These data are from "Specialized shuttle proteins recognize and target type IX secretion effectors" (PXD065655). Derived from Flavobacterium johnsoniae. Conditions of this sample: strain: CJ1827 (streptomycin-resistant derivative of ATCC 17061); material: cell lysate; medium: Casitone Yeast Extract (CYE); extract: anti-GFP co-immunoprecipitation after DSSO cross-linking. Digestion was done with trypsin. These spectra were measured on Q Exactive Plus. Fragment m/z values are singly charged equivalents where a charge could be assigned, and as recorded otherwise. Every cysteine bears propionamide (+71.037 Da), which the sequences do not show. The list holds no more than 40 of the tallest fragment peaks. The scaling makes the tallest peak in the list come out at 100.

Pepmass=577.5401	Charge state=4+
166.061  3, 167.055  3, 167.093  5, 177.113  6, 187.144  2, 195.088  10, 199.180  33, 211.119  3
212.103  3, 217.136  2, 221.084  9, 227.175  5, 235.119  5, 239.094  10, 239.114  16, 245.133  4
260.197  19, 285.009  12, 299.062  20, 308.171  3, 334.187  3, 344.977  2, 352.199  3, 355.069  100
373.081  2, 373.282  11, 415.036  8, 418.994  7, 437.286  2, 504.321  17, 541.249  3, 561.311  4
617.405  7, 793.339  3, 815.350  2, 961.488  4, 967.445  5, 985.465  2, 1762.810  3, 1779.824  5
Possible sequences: unknown